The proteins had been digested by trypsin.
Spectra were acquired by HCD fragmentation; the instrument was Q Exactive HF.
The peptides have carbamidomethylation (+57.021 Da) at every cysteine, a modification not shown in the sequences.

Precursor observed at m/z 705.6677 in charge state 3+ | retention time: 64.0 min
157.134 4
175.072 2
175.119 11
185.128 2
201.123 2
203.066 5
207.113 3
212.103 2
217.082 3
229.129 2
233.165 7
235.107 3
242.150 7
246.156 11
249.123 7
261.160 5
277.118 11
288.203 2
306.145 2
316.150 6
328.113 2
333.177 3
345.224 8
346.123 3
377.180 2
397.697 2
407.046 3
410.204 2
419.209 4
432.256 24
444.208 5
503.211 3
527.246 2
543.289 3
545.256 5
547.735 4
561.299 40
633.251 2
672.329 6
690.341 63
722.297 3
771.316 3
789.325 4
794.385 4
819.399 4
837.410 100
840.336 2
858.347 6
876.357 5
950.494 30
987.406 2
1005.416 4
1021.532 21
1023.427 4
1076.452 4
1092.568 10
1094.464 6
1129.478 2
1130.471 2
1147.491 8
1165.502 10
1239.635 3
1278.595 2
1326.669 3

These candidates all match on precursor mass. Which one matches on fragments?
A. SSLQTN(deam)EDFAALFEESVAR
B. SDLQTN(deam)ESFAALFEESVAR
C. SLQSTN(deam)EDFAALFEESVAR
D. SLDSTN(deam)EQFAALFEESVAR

SDLQTN(deam)ESFAALFEESVAR, listed as B.

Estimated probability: 95%
Identified fragments:
- y7, 837.410
- y6, 690.341
- y5, 561.299
- y8, 950.494
- y4, 432.256
- y9, 1021.532
- y2, 246.156
- y1, 175.119
- int(FE), 277.118
- y10, 1092.568
- b11, 1165.502
- b11-H2O, 1147.491
- y3, 345.224
- int(LF-CO), 233.165
- int(LQ), 242.150
- int(FE-CO), 249.123
- b8-H2O, 858.347
- b3, 316.150
- b10, 1094.464
- y6-H2O, 672.329
- b8, 876.357
- b5, 545.256
- b2, 203.066
- b4, 444.208
- int(LF), 261.160
- b9, 1023.427
- b9-H2O, 1005.416
- y7++, 419.209
- b10-H2O, 1076.452
- b7, 789.325
- y7-H2O, 819.399
- int(AL-CO), 157.134
- y5-H2O, 543.289
- b7-H2O, 771.316
- int(SF-CO), 207.113
- y12, 1326.669
- y11, 1239.635
- int(SF), 235.107
- int(TN(deam)), 217.082
- int(TN(deam)E), 346.123
- int(SFA), 306.145
- int(TN(deam)E-H2O), 328.113
- int(AL), 185.128
- a2, 175.072
- y2-NH3, 229.129
- b12, 1278.595
- b5-H2O, 527.246
- int(SFAA), 377.180
- y7-H2O++, 410.204